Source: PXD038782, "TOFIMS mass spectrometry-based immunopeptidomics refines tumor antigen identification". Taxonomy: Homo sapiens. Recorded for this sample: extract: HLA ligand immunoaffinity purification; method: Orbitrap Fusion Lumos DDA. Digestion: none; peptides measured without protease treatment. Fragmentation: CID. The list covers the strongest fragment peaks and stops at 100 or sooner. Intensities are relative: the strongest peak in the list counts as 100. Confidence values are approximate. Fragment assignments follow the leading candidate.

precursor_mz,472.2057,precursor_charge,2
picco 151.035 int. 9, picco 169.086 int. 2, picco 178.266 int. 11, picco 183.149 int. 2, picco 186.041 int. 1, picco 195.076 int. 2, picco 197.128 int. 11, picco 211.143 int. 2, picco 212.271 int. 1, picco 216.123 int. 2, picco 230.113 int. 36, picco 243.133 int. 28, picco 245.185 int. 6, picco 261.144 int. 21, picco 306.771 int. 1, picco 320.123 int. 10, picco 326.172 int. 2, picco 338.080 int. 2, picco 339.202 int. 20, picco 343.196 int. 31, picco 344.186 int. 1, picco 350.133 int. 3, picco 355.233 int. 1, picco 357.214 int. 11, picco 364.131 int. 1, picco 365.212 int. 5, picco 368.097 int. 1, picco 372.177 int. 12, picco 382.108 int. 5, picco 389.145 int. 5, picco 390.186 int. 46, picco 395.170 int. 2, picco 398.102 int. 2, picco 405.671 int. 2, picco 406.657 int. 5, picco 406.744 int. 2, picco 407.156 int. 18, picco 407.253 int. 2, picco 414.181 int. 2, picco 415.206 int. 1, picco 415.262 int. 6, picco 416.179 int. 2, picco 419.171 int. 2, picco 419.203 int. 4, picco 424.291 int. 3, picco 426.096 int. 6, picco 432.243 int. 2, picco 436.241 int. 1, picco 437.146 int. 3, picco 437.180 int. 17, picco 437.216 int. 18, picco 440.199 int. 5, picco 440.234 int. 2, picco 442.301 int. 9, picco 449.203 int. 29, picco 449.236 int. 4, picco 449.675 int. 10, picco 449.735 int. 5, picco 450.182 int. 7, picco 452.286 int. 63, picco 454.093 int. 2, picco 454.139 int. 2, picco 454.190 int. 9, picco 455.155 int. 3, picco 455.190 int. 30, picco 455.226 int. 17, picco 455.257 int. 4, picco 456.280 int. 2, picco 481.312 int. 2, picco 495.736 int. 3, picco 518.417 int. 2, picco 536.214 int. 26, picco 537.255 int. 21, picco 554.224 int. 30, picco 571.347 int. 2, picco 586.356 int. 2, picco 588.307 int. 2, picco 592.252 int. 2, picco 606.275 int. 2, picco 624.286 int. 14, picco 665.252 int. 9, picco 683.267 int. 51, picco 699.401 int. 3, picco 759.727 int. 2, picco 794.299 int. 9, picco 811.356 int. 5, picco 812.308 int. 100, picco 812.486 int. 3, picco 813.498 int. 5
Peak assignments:
261.144	y2+ +EI
390.186	y3+ +E
537.255	y4+ +F
624.286	y5+ +S
320.123	b3+ +DGF
407.156	b4+ +S
554.224	b5+ +F
683.267	b6+ +E
812.308	b7+ +E
243.133	y2-H2O+
372.177	y3-H2O+
606.275	y5-H2O+
389.145	b4-H2O+
536.214	b5-H2O+
665.252	b6-H2O+
794.299	b7-H2O+
Peptide: DGFSFEEI
Reliability: almost certain
Lower-ranked matches: none
Calculated mass: 942.3971 Da
Precursor mass error: -0.2 ppm
Intensity explained: 45%
Protein: Cullin-4A (CUL4A, Q13619)
Position in protein: 606-613
Taxon: Homo sapiens